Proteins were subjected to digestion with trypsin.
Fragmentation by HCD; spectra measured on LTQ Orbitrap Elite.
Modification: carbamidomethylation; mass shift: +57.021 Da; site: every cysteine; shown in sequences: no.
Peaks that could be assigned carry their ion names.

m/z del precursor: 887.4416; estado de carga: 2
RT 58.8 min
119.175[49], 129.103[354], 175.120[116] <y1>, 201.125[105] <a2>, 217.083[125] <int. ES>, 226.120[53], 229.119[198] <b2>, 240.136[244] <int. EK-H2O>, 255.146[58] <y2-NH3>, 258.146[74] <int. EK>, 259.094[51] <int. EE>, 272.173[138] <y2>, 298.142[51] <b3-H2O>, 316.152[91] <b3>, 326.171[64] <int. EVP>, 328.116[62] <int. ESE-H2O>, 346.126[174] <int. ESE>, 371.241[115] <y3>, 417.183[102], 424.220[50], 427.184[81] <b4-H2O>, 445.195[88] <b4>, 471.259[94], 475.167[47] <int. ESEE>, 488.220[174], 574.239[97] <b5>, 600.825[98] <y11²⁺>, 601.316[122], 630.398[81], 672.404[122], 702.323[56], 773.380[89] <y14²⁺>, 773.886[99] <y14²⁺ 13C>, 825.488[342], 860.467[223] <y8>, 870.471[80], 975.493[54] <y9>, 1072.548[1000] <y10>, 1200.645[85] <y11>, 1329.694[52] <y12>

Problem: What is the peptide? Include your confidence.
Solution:
- VESEEKPDGGFVEVPR (99%)

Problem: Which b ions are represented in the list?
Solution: b2, b3, b4 and b5.

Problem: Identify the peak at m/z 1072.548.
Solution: That's y10 at m/z 1072.548, in other words the last 10 residues (PDGGFVEVPR), charge 1+.

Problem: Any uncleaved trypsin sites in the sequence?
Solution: None present.